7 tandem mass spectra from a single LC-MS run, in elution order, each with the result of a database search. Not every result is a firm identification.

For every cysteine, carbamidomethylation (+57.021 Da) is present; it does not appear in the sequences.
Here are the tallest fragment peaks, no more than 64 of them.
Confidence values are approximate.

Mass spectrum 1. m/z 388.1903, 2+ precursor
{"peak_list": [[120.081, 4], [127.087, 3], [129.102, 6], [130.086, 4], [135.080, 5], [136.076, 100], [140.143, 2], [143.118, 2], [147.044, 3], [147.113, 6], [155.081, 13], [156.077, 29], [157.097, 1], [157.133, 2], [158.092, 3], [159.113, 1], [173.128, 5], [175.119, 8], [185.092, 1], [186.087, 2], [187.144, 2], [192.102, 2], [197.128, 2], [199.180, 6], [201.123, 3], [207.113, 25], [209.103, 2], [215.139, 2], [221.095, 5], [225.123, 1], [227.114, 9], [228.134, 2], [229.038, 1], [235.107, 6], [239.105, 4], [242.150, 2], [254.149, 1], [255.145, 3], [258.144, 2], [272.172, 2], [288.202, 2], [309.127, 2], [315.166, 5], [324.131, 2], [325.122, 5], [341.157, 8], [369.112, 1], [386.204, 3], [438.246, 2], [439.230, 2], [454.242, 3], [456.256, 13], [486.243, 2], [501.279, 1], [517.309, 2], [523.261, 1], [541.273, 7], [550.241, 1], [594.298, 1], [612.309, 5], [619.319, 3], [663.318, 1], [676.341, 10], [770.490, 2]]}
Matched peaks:
136.076: imm Y
156.077: y1
207.113: a2
227.114: y2
341.157: y3
541.273: y5
235.107: b2
612.309: y6
315.166: SIN internal
173.128: SI-CO internal
386.204: ASIN internal
201.123: SI internal
454.242: y4
158.092: NA-CO internal
209.103: y2-H2O
324.131: y3-NH3
186.087: NA internal
228.134: IN internal
594.298: y6-H2O
523.261: y5-H2O
Peptide: YASINAH (0.99)
Modifications: none
Monoisotopic mass: 774.3661 Da
Share of listed intensity explained: 60%
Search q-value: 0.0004
Neutral mass: 774.366 Da
Stretches of unproven order: none

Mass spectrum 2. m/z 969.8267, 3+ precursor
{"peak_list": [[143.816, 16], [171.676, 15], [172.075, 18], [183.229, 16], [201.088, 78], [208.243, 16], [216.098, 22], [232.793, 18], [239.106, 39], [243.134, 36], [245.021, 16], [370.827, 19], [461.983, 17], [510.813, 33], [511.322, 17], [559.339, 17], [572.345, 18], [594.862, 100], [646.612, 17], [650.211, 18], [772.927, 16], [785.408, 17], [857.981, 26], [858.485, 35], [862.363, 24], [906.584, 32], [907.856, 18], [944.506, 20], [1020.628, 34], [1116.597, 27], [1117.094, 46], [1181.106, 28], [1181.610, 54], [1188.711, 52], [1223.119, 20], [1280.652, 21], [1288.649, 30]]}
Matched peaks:
594.862: b11(2+)
201.088: y2-H2O
1181.610: b24(2+) isotope
1188.711: b11
1117.094: b23(2+) isotope
243.134: LE internal
858.485: b17(2+) isotope
1020.628: b9
510.813: b9(2+)
906.584: b8
1288.649: b26(2+)
1181.106: b24(2+)
1116.597: b23(2+)
857.981: b17(2+)
216.098: TN internal
1223.119: b25-NH3(2+)
559.339: b10(2+)
772.927: b15(2+)
Peptide: KKPTPIQLNPAPDGSAVNGTSSAETNLEA (0.90)
Modifications: none
Monoisotopic mass: 2906.4621 Da
Share of listed intensity explained: 66%
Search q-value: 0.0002
Protein's organism: Homo sapiens
Neutral mass: 2906.458 Da
Stretches of unproven order: K1-L8, P12-S15, A16-V17, N18-A23, T25-N26, L27-A29

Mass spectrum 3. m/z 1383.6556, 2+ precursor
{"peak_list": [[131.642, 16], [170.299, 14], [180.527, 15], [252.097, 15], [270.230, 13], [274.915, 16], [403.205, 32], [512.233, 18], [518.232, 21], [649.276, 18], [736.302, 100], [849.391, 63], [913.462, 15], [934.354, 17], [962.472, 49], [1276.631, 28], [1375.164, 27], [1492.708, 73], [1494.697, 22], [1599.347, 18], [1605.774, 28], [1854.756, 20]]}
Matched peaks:
736.302: y6
1492.708: y13
849.391: y7
962.472: y8
403.205: y3
1276.631: y11
518.232: y4
649.276: y5
512.233: b5-NH3
Peptide: QAELSQM[Oxidation]QTQISETNVILSMDNNR (0.90)
Modifications: oxidation on M7
Monoisotopic mass: 2765.2960 Da
Share of listed intensity explained: 63%
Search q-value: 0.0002
Protein's organism: Homo sapiens
Neutral mass: 2765.297 Da
Stretches of unproven order: Q1-I11, S12-E13, T14-V16, N22-R24

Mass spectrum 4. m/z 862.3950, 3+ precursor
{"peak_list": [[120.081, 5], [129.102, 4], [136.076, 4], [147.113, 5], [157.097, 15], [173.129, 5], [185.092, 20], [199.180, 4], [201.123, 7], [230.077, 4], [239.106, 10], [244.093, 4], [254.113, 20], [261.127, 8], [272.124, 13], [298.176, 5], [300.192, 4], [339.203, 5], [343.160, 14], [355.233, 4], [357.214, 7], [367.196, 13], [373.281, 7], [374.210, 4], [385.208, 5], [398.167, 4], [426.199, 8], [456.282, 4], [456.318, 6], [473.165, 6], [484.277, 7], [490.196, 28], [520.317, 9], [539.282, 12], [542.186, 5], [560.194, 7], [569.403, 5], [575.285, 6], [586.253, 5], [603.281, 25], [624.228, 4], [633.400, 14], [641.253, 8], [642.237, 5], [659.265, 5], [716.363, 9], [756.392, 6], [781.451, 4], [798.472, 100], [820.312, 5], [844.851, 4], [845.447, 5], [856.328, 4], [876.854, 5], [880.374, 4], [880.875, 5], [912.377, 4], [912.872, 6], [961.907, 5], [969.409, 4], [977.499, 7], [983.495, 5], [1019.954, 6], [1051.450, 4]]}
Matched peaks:
254.113: b3-H2O
185.092: b2
157.097: a2
272.124: b3
367.196: b4-H2O
484.277: b5
357.214: a4
385.208: b4
120.081: imm F
1051.450: y18(2+)
456.282: a5
Peptide: SPSIVLADADM[Oxidation]EHAVEQCHEALF (0.60) or another sequence or form (0.40)
Neutral mass: 2584.163 Da

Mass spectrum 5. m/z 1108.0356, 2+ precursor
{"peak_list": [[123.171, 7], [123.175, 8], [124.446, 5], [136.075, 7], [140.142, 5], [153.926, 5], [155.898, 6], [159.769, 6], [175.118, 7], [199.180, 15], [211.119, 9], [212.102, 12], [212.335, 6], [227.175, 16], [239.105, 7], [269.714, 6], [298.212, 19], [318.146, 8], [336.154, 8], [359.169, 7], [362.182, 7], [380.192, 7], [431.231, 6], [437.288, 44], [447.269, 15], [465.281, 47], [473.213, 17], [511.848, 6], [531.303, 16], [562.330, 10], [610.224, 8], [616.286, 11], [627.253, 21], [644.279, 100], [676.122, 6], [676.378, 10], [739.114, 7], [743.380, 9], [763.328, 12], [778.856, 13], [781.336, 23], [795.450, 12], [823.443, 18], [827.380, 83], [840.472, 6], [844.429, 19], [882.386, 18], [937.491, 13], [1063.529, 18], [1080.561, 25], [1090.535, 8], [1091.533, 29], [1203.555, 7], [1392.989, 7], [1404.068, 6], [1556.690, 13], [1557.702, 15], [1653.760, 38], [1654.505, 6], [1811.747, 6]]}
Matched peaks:
827.380: y14(2+)
1653.760: y14
298.212: b3
844.429: y7
227.175: b2
531.303: y4
1557.702: y13 isotope
199.180: a2
778.856: y13(2+)
1556.690: y13
562.330: b5
743.380: y6
318.146: AYT-H2O internal
336.154: AYT internal
175.118: y1
136.075: imm Y
Peptide: LLAYTPPQEQDDTPDWVAR (0.90)
Modifications: none
Monoisotopic mass: 2214.0593 Da
Share of listed intensity explained: 33%
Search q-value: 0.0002
Protein's organism: Homo sapiens
Neutral mass: 2214.057 Da
Stretches of unproven order: Y4-T5, P7-D12, P14-D15, W16-A18

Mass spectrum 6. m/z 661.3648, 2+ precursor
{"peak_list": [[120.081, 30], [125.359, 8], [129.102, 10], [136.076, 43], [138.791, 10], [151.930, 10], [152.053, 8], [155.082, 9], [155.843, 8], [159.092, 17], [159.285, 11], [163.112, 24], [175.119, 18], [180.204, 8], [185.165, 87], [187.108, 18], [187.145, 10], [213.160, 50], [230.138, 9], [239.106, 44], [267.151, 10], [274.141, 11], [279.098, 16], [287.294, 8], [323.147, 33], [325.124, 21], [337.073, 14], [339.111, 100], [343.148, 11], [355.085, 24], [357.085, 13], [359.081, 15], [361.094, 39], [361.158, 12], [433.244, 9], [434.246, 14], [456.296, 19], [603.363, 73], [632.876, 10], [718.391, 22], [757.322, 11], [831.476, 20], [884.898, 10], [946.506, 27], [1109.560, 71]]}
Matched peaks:
185.165: a2
603.363: y5
1109.560: y9
213.160: b2
136.076: imm Y
120.081: imm F
946.506: y8
718.391: y6
831.476: y7
456.296: y4
175.119: y1
279.098: YD internal
Peptide: LVYDLDFPALR (0.90)
Modifications: none
Monoisotopic mass: 1320.7078 Da
Share of listed intensity explained: 46%
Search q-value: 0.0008
Protein's organism: Homo sapiens
Neutral mass: 1320.715 Da
Stretches of unproven order: L1-V2, P8-L10

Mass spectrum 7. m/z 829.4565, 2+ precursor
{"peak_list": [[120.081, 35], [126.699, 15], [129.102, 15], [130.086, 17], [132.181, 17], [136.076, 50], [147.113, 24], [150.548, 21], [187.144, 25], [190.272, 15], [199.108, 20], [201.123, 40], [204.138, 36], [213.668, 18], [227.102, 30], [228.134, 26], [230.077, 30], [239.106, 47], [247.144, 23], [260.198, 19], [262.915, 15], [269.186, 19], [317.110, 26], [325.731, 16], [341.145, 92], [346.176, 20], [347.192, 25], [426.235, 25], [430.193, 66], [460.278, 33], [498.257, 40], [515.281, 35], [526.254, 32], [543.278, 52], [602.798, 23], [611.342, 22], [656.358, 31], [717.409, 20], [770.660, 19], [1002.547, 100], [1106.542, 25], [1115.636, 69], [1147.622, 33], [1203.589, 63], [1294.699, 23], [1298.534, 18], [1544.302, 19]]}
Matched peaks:
1002.547: y10
1115.636: y11
430.193: b4
543.278: b5
201.123: b2
515.281: a5
460.278: y4
526.254: b5-NH3
656.358: b6
228.134: GGL internal
317.110: SDN internal
347.192: y3
147.113: y1
1294.699: b13-NH3
130.086: y1-NH3
129.102: y1-H2O
Peptide: LSDNIISGGLEVLAEK (0.90)
Modifications: none
Monoisotopic mass: 1656.8934 Da
Share of listed intensity explained: 41%
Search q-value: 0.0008
Protein's organism: Homo sapiens
Neutral mass: 1656.898 Da
Stretches of unproven order: L1-S2, D3-N4, S7-V12, A14-E15

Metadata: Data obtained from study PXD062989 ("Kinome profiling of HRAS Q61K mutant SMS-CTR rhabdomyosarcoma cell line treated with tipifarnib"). The sample originates from Homo sapiens. Cell lysates (1 mg protein) enriched on multiplexed kinase inhibitor beads, eluted, reduced/alkylated, trypsin digested, C18 desalted; 120-min nanoLC gradient on 25 cm EASY-Spray C18, Orbitrap Exploris 480 DDA HCD. Recorded for this sample: strain: SMS-CTR; material: rhabdomyosarcoma cell line; genotype: HRAS Q61K mutant; extract: multiplexed kinase inhibitor bead enrichment. Proteolysis was carried out with trypsin. Peptide fragmentation: HCD.